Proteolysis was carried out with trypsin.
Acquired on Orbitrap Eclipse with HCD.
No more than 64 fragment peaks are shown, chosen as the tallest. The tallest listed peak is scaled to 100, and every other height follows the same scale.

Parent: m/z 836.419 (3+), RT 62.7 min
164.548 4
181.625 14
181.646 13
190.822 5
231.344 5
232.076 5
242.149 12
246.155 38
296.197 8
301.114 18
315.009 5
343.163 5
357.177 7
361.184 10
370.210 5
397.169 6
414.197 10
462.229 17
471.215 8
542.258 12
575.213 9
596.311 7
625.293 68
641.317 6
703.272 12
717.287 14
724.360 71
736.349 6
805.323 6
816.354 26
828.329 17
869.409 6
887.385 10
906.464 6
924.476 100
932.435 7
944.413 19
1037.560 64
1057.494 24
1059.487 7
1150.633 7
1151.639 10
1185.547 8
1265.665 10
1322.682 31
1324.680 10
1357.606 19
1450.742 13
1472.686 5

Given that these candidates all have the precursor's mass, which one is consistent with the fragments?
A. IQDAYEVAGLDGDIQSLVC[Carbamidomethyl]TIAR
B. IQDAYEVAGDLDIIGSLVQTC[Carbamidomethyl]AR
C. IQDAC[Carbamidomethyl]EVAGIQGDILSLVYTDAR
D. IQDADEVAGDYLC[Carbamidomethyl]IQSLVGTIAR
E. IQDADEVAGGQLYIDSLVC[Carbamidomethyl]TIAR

IQDAC[Carbamidomethyl]EVAGIQGDILSLVYTDAR, labeled C. Matches among the b and y ions: 4 for A, 3 for B, 20 for C, 3 for D and 3 for E.

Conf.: 0.99
What each peak is: {"924.476": "y8", "724.360": "y6", "625.293": "y5", "1037.560": "y9", "246.155": "y2", "1322.682": "y12", "816.354": "b7", "1057.494": "b10", "1357.606": "b13", "944.413": "b9", "301.114": "internal QGD", "462.229": "y4", "717.287": "b6", "1450.742": "y13", "242.149": "b2", "887.385": "b8", "1265.665": "y11", "361.184": "y3", "414.197": "internal IQGD", "1185.547": "b11", "1150.633": "y10", "357.177": "b3", "906.464": "y8-H2O", "232.076": "internal AC[Carbamidomethyl]", "370.210": "internal AGIQ"}